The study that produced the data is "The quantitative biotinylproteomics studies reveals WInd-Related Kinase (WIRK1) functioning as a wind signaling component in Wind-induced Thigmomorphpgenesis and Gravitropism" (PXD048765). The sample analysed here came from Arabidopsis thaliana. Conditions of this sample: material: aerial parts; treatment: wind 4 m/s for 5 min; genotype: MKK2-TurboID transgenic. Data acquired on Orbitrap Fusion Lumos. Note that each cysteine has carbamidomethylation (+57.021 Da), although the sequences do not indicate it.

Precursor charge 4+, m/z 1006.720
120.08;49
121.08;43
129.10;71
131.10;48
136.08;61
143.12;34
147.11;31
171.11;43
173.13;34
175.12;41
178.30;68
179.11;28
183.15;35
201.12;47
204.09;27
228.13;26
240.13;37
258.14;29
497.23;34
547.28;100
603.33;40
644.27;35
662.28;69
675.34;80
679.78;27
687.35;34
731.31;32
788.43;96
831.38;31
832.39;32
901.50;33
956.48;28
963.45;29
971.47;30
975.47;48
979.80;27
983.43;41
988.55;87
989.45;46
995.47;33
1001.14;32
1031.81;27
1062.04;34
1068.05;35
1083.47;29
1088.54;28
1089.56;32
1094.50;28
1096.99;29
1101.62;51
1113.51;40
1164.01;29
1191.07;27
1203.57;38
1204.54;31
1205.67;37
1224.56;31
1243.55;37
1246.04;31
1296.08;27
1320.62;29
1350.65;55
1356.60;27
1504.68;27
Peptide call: none found
Precursor neutral mass: 4022.851 Da